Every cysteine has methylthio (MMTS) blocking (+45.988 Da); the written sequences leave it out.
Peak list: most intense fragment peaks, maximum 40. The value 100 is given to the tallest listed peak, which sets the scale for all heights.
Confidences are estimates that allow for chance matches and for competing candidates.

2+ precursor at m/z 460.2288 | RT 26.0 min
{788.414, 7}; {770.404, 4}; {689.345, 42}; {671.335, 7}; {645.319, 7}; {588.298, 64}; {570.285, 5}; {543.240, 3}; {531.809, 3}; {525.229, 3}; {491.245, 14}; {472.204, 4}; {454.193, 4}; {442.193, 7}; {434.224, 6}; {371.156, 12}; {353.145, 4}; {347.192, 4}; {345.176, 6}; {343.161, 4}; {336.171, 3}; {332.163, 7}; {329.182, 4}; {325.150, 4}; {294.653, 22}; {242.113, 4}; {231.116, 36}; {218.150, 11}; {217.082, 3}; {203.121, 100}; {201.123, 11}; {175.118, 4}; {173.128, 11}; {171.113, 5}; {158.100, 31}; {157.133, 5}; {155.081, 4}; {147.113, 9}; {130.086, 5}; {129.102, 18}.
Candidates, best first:
#1 MVTPGSEAK: almost certain
PTMs: none | Monoisotopic mass: 918.4481 Da | Error: -5.5 ppm | Bonds covered: 8 of 8 | Source protein: Fructose-bisphosphate aldolase (AXG93_4324s1250, A0A176VZW8) | Organism: Marchantia polymorpha | Observed mass: 918.443 Da | Specificity: one end was not made by the enzyme | Stretches of unproven order: none
Interpreted peaks:
y1-H2O+: 129.102
y1-NH3+: 130.086
y1+: 147.113
int. PG: 155.081
y2-NH3+: 201.123
a2+: 203.121
int. SE: 217.082
y2+: 218.150
b2+: 231.116
int. PGS: 242.113
y6++: 294.653
y3-H2O+: 329.182
b3+: 332.163
y7-H2O++: 336.171
int. TPGS: 343.161
y7++: 345.176
y3+: 347.192
int. PGSE: 371.156
y4+: 434.224
int. PGSEA: 442.193
y5+: 491.245
y6-H2O+: 570.285
y6+: 588.298
y7-H2O+: 671.335
y7+: 689.345
y8-H2O+: 770.404
y8+: 788.414

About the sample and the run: Sample species: Marchantia polymorpha. Protease used: trypsin. Setup: Orbitrap Exploris 480, HCD.